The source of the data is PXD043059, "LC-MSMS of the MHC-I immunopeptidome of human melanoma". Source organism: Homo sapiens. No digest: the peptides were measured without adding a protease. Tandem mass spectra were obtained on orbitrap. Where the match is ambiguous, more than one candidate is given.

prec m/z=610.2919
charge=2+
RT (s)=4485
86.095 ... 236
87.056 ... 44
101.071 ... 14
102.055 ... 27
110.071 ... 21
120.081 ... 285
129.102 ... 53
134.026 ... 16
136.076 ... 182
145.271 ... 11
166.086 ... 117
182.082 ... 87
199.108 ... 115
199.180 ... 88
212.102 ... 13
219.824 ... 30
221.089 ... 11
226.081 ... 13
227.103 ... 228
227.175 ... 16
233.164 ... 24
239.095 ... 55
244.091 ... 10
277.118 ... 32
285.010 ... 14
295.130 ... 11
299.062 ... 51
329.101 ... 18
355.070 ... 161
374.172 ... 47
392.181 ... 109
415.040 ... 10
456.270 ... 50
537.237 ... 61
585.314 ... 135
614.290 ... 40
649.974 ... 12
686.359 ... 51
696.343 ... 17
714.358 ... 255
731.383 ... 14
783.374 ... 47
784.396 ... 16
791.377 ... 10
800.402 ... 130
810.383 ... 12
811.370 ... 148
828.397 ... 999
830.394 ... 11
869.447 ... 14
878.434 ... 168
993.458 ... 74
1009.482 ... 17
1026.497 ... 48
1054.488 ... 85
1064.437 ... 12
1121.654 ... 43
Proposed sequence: RWLEENPEF
Certainty: 0.99
PTMs: none; Molecular formula: C56H78N14O17; Theoretical neutral mass: 1218.5669 Da; Mass error: +1.9 ppm; Bonds covered: 6 of 8; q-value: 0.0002; Protein match: Chromodomain-helicase-DNA-binding protein 7 (CHD7, Q9P2D1); Species: Homo sapiens; Precursor neutral mass: 1218.569 Da; Order not fixed by the main ion series: R1-L3
Fragment assignments:
86.095 → imm. L/I
87.056 → imm. N
102.055 → imm. E
120.081 → imm. F
166.086 → y1
199.108 → int. PE-CO
212.102 → int. NP
226.081 → int. EN-H2O
227.103 → int. PE
244.091 → int. EN
277.118 → y2-H2O
295.130 → y2
374.172 → y3-H2O
392.181 → y3
456.270 → b3
585.314 → b4
686.359 → a5
696.343 → b5-H2O
714.358 → b5
800.402 → a6
810.383 → b6-H2O
811.370 → b6-NH3
828.397 → b6
1026.497 → a8
1054.488 → b8